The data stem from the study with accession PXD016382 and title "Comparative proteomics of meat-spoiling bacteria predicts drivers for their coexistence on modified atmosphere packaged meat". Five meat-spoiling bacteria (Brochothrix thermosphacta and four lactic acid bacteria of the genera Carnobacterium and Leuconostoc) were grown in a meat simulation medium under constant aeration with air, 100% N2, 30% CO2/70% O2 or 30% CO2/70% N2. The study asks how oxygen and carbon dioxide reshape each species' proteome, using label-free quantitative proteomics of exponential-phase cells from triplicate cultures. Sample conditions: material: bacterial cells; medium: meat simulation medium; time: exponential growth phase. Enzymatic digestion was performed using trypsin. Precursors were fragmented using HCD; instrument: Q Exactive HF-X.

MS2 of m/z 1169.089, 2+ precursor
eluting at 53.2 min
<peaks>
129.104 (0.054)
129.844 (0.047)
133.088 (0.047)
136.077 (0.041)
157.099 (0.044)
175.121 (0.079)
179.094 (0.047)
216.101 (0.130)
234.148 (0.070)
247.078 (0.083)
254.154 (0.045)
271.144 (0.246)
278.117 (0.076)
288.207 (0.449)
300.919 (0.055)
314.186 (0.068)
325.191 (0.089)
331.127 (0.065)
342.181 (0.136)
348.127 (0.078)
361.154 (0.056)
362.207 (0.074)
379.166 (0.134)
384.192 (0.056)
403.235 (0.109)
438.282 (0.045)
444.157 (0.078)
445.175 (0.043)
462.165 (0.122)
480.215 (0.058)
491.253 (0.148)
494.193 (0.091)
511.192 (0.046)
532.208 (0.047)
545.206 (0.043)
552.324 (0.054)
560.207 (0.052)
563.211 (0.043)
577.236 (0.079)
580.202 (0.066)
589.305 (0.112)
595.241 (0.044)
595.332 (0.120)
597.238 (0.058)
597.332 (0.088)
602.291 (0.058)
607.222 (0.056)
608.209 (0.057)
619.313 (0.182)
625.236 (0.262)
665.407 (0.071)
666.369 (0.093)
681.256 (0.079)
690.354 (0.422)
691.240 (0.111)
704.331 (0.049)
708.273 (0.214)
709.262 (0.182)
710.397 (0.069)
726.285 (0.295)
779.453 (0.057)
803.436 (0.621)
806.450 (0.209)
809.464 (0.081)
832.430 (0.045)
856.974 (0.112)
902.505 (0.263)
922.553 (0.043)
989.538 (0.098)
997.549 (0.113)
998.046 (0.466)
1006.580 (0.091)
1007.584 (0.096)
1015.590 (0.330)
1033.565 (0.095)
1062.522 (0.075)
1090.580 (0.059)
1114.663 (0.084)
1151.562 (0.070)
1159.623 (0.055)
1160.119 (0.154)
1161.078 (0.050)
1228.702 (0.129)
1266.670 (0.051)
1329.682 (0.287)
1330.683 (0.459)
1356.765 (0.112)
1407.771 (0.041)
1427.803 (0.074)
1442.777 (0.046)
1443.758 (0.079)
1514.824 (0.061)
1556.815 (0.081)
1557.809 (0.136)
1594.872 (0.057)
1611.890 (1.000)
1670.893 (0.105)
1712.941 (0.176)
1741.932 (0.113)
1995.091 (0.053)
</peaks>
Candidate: MDTNYTPSAQNVLVLAQEQSK, very strong
Mods: none | Elemental formula: C99H161N27O36S | Calculated mass: 2336.1318 Da | Backbone bonds with an ion: 17 of 20 | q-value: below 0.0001 | Observed mass: 2336.163 Da | Order not shown by the fragments: M1-D2, N4-Y5, S20-K21
Marked peaks: 129.104 y1-H2O | 136.077 immonium Y | 216.101 internal-TN | 234.148 y2 | 247.078 b2 | 278.117 internal-NY | 331.127 internal-DTN | 348.127 b3 | 361.154 internal-TNY-H2O | 362.207 y3 | 379.166 internal-TNY | 384.192 internal-PSAQ | 444.157 b4-H2O | 480.215 internal-TNYT | 491.253 y4 | 494.193 internal-DTNY | 597.238 a5 | 602.291 y5-NH3 | 607.222 b5-H2O | 608.209 b5-NH3 | 619.313 y5 | 625.236 b5 | 690.354 y6 | 708.273 b6-H2O | 709.262 b6-NH3 | 726.285 b6 | 803.436 y7 | 806.450 y15²⁺ | 856.974 y16²⁺ | 902.505 y8 | 1015.590 y9 | 1114.663 y10 | 1228.702 y11 | 1356.765 y12 | 1427.803 y13 | 1514.824 y14 | 1594.872 y15-NH3 | 1611.890 y15 | 1712.941 y16
Further peaks fit a co-eluting peptide: GVNAPGVAINLPGITEKDADDIR (2+, m/z 1168.13): 157.099 b2 | 175.121 y1 | 271.144 b3 | 288.207 y2 | 342.181 b4 | 403.235 y3 | 589.305 y5 | 666.369 b8 | 704.331 y6 | 779.453 b9 | 832.430 y7 | 1006.580 b11 | 1062.522 y9 | 1329.682 y12 | 1556.815 y14